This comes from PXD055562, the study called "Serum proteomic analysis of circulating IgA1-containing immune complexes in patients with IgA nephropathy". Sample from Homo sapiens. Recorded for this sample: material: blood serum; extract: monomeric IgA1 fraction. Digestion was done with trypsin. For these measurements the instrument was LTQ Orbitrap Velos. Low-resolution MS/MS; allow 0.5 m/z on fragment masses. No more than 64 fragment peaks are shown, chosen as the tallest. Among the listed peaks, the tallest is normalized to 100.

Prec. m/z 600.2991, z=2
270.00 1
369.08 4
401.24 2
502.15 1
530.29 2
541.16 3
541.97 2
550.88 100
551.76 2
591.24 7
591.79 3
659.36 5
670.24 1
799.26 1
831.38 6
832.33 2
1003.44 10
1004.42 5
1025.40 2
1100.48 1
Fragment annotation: 401.24: y3 | 530.29: y4 | 659.36: y5 | 831.38: y7 | 1003.44: y9 | 1100.48: y10 | 550.88: y10(2+) | 369.08: b4 | 541.16: b6 | 670.24: b7 | 799.26: b8 | 1025.40: b10 | 591.24: precursor-18(2+) | 832.33: y7 isotope | 1004.42: y9 isotope
Possible peptides:
- VPGDGDEELLR (0.99)
Mods: none; Calculated mass: 1198.5830 Da; Precursor error: +0.6 ppm; Backbone bonds with an ion: 7 of 10; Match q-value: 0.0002; Stretches of unproven order: G3-D4, G5-D6